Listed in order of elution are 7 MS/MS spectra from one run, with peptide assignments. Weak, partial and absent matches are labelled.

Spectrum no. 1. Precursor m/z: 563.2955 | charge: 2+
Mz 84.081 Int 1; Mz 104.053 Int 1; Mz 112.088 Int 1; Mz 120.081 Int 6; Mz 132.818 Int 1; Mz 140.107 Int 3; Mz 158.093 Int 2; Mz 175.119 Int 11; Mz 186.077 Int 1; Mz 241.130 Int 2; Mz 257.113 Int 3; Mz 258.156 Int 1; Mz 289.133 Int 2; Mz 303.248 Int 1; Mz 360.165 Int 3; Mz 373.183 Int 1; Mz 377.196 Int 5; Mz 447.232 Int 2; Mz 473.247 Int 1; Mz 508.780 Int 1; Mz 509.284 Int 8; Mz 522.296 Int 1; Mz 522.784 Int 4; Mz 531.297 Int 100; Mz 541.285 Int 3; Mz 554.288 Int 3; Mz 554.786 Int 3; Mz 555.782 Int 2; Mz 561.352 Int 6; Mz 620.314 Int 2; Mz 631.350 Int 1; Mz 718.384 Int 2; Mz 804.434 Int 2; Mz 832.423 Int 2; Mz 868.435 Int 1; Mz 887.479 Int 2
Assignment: TRK(+56.03)FM(+15.99)TNR [tentative, 40%]
Ions assigned: {"104.053": "immonium M", "112.088": "immonium R-NH3", "120.081": "immonium F", "158.093": "y1-NH3", "175.119": "y1", "241.130": "b2-NH3", "258.156": "b2", "373.183": "y3-NH3", "473.247": "y4-CH4SO", "531.297": "parent-CH4SO^2", "554.288": "parent-H2O^2", "554.786": "parent-NH3^2", "620.314": "y5-CH4SO", "718.384": "b5-H2O", "804.434": "y6-CH4SO", "868.435": "y6", "887.479": "b7-CH4SO"}

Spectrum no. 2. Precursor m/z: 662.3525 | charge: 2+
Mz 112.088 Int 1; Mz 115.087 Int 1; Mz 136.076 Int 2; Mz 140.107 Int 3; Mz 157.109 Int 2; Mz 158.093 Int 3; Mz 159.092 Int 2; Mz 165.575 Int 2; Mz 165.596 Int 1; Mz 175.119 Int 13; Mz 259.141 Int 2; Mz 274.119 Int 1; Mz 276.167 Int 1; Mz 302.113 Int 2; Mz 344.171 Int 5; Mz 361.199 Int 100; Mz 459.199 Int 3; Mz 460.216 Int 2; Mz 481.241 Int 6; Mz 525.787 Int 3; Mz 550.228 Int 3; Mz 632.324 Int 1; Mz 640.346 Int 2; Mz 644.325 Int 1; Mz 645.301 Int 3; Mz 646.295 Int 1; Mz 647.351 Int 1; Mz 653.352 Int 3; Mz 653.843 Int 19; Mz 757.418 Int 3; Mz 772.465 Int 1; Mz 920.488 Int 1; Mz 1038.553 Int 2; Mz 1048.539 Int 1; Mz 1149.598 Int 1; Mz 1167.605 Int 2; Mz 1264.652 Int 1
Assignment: RESSLK(+56.03)YQTR [fairly confident, 90%]
Ions assigned: {"112.088": "immonium R-NH3", "136.076": "immonium Y", "157.109": "y1-H2O", "158.093": "y1-NH3", "175.119": "y1", "259.141": "y2-NH3", "276.167": "y2", "460.216": "b4", "653.352": "parent-H2O^2", "653.843": "parent-NH3^2", "757.418": "b6", "920.488": "b7", "1038.553": "y8", "1048.539": "b8", "1149.598": "b9", "1167.605": "y9"}

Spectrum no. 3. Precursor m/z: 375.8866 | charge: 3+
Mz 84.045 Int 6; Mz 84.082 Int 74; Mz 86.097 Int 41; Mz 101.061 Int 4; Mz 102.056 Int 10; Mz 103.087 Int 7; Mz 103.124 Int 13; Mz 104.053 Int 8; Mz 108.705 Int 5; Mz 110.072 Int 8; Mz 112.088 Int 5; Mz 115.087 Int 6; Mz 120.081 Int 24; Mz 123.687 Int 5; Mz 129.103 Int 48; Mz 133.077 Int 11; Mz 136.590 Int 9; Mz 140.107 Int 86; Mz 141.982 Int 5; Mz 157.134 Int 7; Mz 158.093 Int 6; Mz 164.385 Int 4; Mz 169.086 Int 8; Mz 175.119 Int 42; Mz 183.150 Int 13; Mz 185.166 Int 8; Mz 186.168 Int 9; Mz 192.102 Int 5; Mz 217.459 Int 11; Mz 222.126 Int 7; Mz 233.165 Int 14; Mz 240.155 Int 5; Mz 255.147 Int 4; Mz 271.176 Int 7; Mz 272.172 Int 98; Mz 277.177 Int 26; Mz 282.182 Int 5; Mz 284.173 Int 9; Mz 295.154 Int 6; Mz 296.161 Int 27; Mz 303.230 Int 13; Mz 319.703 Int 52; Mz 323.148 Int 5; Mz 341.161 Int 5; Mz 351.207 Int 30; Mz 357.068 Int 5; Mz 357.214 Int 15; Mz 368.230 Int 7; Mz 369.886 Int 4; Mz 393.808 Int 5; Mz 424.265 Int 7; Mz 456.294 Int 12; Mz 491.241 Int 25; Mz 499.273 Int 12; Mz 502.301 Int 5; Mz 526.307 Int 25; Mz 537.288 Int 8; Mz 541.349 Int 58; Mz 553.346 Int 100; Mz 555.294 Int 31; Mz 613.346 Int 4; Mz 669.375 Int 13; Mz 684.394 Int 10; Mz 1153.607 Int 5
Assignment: EK(+56.03)KMPK(+56.03)PR [leaning, 80%]; else EKK(+56.03)MPK(+56.03)PR [doubtful, 5%]
The doubt is over which residue is modified.
Ions assigned (first sequence): {"84.045": "immonium E-H2O", "84.082": "immonium K-NH3", "102.056": "a1", "104.053": "immonium M", "112.088": "immonium R-NH3", "136.590": "y2^2", "158.093": "y1-NH3", "175.119": "y1", "255.147": "y2-NH3", "272.172": "y2", "277.177": "y4^2", "296.161": "b2-H2O", "369.886": "parent-H2O^3", "456.294": "y3", "553.346": "y4", "555.294": "b4-H2O", "684.394": "y5"}

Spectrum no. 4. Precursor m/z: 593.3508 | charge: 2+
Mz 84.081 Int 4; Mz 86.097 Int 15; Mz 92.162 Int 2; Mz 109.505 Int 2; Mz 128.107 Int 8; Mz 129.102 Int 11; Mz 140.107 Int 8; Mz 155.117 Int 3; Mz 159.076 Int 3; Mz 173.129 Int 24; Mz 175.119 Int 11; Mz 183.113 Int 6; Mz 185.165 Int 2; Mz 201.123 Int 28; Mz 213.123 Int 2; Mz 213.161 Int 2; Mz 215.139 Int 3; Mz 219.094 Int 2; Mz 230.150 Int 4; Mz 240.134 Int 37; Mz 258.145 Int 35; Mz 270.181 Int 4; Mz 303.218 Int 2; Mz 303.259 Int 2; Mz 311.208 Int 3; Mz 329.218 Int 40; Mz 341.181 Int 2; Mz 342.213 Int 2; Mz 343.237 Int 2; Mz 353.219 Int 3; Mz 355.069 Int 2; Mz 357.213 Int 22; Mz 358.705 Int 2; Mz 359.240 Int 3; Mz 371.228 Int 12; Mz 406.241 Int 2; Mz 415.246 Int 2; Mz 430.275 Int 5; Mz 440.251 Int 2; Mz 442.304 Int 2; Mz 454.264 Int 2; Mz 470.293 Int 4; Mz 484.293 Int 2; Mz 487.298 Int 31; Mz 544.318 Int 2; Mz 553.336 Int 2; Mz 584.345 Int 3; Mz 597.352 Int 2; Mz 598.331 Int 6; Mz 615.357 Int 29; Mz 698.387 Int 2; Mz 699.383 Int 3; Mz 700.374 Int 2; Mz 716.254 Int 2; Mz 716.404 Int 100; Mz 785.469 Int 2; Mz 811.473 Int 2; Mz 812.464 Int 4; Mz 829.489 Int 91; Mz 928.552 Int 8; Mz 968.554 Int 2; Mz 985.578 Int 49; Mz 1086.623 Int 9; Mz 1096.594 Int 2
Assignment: VTGVITQGAK(+56.03)R [fairly confident, 90%]
Ions assigned: {"86.097": "immonium L/I", "159.076": "int. TG", "173.129": "a2", "175.119": "y1", "183.113": "b2-H2O", "185.165": "int. VI-CO", "201.123": "b2", "213.161": "int. VI", "215.139": "int. IT", "230.150": "a3", "240.134": "b3-H2O", "258.145": "b3", "270.181": "int. GVI", "329.218": "a4", "342.213": "y2-NH3", "357.213": "b4", "358.705": "y6^2", "359.240": "y2", "371.228": "int. TGVI", "406.241": "y7-H2O^2", "415.246": "y7^2", "430.275": "y3", "442.304": "a5", "470.293": "b5", "484.293": "y9-H2O^2", "487.298": "y4", "553.336": "b6-H2O", "584.345": "parent-H2O^2", "598.331": "y5-NH3", "615.357": "y5", "698.387": "y6-H2O", "699.383": "y6-NH3", "716.404": "y6", "811.473": "y7-H2O", "812.464": "y7-NH3", "829.489": "y7", "928.552": "y8", "968.554": "y9-NH3", "985.578": "y9", "1086.623": "y10"}

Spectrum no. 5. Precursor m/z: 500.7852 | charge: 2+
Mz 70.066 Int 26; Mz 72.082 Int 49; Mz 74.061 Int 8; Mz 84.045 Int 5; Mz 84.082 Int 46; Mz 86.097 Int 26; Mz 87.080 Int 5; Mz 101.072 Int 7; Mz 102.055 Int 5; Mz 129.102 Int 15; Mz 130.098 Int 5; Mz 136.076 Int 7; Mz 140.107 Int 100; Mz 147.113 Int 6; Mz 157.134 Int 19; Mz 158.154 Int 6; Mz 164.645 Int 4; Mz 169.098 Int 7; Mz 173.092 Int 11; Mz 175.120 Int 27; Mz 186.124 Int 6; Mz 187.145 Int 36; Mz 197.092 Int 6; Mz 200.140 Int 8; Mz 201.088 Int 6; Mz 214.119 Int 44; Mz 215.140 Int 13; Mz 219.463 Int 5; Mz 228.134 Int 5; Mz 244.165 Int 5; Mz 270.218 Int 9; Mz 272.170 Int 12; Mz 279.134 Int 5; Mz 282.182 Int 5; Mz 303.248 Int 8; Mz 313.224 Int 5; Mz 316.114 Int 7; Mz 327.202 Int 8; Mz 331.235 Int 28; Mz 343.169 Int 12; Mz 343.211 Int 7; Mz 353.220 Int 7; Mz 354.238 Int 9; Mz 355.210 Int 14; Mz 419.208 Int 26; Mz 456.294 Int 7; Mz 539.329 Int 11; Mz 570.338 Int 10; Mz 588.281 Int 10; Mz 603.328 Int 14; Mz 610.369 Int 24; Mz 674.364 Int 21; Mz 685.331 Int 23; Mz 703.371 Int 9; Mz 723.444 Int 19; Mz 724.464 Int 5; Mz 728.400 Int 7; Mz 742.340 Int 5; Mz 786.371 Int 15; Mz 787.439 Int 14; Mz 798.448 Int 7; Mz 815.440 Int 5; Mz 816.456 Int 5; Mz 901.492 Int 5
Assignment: VNLAK(+56.03)PM(+15.99)R [fairly confident, 90%]
Ions assigned: {"70.066": "immonium P", "72.082": "immonium V", "86.097": "immonium L/I", "175.120": "y1", "186.124": "a2", "197.092": "b2-NH3", "214.119": "b2", "327.202": "b3", "353.220": "int. AK(+56.03)P", "355.210": "y3-CH4SO", "419.208": "y3", "539.329": "y4-CH4SO", "603.328": "y4", "610.369": "y5-CH4SO", "674.364": "y5", "901.492": "y7"}

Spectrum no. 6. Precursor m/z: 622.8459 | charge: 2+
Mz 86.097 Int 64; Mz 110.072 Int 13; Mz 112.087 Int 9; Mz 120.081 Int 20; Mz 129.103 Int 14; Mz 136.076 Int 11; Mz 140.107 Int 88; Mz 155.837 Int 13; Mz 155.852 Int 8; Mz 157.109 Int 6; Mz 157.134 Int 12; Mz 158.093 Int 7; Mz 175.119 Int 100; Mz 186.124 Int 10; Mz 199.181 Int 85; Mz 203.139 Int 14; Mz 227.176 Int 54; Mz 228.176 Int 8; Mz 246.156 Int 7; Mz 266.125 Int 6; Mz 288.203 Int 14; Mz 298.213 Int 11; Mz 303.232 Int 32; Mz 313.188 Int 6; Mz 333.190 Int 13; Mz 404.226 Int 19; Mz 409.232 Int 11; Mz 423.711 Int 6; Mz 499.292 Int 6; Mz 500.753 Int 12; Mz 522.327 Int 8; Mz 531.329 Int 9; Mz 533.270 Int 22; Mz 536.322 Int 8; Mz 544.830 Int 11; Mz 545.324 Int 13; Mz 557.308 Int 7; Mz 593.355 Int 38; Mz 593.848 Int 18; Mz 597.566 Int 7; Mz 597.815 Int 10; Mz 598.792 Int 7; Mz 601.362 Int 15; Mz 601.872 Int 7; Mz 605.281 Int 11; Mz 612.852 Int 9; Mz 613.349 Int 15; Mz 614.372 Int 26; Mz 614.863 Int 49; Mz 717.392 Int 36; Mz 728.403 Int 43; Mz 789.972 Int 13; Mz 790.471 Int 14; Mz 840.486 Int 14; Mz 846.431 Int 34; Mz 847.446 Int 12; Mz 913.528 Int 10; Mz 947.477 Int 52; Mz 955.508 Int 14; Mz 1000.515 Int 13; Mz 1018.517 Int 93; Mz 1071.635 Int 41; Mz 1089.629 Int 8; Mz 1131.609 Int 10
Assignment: LLATEK(+56.03)EASAR [fairly confident, 90%]
Ions assigned: {"86.097": "immonium L/I", "112.087": "immonium R-NH3", "157.109": "y1-H2O", "158.093": "y1-NH3", "175.119": "y1", "199.181": "a2", "227.176": "b2", "246.156": "y2", "298.213": "b3", "333.190": "y3", "404.226": "y4", "500.753": "y9-H2O^2", "533.270": "y5", "717.392": "y6", "846.431": "y7", "947.477": "y8", "1000.515": "y9-H2O", "1018.517": "y9", "1131.609": "y10"}

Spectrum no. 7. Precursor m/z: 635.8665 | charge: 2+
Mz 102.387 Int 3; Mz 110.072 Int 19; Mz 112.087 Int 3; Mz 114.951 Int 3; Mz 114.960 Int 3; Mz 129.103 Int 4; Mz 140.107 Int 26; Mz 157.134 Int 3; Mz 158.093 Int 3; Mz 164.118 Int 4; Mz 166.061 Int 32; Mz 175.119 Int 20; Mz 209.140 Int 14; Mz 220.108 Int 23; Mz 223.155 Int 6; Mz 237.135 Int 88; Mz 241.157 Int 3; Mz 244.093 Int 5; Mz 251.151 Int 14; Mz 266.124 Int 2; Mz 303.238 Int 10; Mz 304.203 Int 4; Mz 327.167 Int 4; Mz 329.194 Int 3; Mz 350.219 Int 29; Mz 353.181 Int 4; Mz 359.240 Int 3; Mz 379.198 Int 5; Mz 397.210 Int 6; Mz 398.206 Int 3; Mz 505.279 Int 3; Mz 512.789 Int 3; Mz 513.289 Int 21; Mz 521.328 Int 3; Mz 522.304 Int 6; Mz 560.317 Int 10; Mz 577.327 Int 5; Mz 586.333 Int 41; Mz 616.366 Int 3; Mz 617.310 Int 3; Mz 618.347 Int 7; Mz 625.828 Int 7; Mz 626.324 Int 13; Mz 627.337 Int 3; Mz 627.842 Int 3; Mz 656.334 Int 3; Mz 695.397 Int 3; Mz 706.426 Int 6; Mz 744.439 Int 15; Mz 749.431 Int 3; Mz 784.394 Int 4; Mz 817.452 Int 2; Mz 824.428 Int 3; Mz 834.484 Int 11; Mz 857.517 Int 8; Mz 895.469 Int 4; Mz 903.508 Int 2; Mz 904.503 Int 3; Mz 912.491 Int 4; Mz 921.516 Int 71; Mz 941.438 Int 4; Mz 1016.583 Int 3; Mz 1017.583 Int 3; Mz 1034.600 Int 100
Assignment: VHLSQK(+56.03)YK(+56.03)R [fairly confident, 90%]
Ions assigned: {"110.072": "immonium H", "112.087": "immonium R-NH3", "158.093": "y1-NH3", "175.119": "y1", "209.140": "a2", "223.155": "int. HL-CO", "237.135": "b2", "251.151": "int. HL", "350.219": "b3", "359.240": "y2", "505.279": "y3-NH3", "522.304": "y3", "577.327": "y8-H2O^2", "586.333": "y8^2", "706.426": "y4", "749.431": "b6", "817.452": "y5-NH3", "834.484": "y5", "895.469": "b7-NH3", "903.508": "y6-H2O", "904.503": "y6-H2O M+1", "912.491": "b7", "921.516": "y6", "1016.583": "y7-H2O", "1017.583": "y7-H2O M+1", "1034.600": "y7"}

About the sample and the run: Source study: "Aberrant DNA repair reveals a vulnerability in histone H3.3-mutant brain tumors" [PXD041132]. Origin (species): Homo sapiens. Sample conditions: strain: U2OS; material: cells (histone gel bands from total extract). Protein cleavage by trypsin. Acquired on Q Exactive HF with HCD.